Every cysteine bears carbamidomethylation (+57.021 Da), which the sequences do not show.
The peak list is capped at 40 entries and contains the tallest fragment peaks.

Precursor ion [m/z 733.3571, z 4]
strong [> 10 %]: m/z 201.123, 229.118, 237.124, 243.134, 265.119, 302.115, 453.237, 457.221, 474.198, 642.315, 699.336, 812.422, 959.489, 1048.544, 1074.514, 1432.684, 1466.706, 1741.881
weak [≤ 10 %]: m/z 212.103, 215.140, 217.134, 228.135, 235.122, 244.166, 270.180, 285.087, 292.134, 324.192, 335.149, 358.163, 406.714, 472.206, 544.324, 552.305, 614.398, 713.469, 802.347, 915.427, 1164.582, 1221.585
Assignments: 335.149 [y2 +CR], 472.206 [y3 +H], 642.315 [y5 +GL], 699.336 [y6 +G], 812.422 [y7 +I], 406.714 [y7++], 959.489 [y8 +F], 1074.514 [y9 +D], 1221.585 [y10 +F], 1432.684 [y12 +PN], 1741.881 [y15 +PVL], 265.119 [b2 +TY], 237.124 [a2], 201.123 [internal DL-CO], 212.103 [internal PN], 215.140 [internal LE-CO], 228.135 [internal IGG], 229.118 [internal DL], 243.134 [internal LE], 302.115 [internal WD], 358.163 [internal DLE], 474.198 [internal PNFD], 544.324 [internal PHPVL]
Best candidate: TYWDLEFPHPVLPNFDFIGGLHCR
ID confidence: highly likely, 90%
Molecular formula: C139H192N34O35S
Calculated mass: 2929.4010 Da
Precursor mass error: -0.6 ppm
Matched intensity: 75%
Bond coverage: 11 of 23
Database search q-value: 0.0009
Protein: UDP-glucuronosyltransferase (Ugt2b34, Q8K154)
Measured neutral mass: 2929.399 Da

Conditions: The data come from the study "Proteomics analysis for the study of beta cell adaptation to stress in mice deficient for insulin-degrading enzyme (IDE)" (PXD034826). Taxonomy: Mus musculus. Experimental condition: strain: NOD; material: pancreatic islets. For digestion, trypsin was used. Instrument | timsTOF. These are deconvoluted peaks, so an ion of higher charge, the precursor included, can appear at its 1+ m/z.